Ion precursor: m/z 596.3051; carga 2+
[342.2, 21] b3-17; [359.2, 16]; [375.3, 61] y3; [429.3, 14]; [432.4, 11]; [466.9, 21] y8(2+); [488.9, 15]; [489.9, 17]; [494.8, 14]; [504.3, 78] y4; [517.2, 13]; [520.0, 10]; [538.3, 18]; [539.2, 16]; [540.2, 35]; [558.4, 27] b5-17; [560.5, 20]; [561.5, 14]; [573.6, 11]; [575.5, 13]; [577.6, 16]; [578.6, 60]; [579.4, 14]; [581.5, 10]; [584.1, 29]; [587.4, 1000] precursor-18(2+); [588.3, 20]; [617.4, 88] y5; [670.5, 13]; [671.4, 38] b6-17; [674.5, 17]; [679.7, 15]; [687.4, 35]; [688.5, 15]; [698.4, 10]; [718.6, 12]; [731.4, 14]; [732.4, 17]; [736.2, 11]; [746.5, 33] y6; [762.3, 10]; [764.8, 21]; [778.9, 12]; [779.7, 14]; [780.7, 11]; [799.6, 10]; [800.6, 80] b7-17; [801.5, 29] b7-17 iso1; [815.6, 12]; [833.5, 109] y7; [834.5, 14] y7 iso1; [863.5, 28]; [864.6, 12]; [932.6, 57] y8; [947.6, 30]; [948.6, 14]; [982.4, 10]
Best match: QMVSELESLR, confident
Calculated mass: 1190.5965 Da | Order not shown by the fragments: Q1-M2, S8-R10

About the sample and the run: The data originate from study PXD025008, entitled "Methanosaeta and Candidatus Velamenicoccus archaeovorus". The sample: run type: fraction series; organism: Methanosaeta and Candidatus Velamenicoccus archaeovorus (enrichment culture); material: cells; medium: methanogenic medium with limonene as carbon source; fraction: gel slice 10. Digested with trypsin. The measurements used LTQ Orbitrap Velos as the mass spectrometer and CID for fragmentation. Fragments were measured at unit resolution, so match them within 0.5 m/z.